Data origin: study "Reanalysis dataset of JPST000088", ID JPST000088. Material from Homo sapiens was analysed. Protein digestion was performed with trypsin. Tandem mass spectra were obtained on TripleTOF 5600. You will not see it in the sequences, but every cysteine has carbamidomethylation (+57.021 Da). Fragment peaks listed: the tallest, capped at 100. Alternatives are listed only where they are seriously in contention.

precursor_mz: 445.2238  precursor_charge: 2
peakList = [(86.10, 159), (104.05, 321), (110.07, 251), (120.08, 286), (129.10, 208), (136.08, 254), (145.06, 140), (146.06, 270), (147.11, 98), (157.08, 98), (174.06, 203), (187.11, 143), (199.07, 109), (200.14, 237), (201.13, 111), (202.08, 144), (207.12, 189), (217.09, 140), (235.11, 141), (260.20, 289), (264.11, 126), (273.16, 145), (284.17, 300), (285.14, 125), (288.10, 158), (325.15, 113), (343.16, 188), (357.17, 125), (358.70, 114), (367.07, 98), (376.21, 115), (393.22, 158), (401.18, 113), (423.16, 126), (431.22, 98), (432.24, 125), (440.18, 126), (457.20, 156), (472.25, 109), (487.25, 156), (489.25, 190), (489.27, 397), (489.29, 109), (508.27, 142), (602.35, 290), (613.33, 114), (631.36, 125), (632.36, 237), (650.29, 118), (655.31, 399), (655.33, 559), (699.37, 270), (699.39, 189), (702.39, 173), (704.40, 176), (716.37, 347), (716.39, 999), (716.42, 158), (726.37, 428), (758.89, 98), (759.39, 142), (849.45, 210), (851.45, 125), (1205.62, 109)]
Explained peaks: 147.11 y_1 +K | 260.20 y_2 +L | 432.24 y_4 +DG | 489.27 y_5 +G | 602.35 y_6 +L | 716.39 y_7 +N | 358.70 y_7²⁺ | 174.06 b_1 +(ac)-M | 288.10 b_2 +N | 401.18 b_3 +L | 472.25 y_5-NH3 | 699.37 y_7-NH3 | 146.06 a_1 | 343.16 int LGDG | 104.05 M immonium
Top hit: (ac)-MNLGDGLK
How sure: very high, 99%
Modifications: acetylation on the N-terminus; Calculated mass: 888.4375 Da; Precursor mass error: -5.0 ppm; Cleavages seen: 6 of 7; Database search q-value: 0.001; Protein match: Coiled-coil domain-containing protein 66 (CCDC66, A2RUB6); Protein positions: 1-8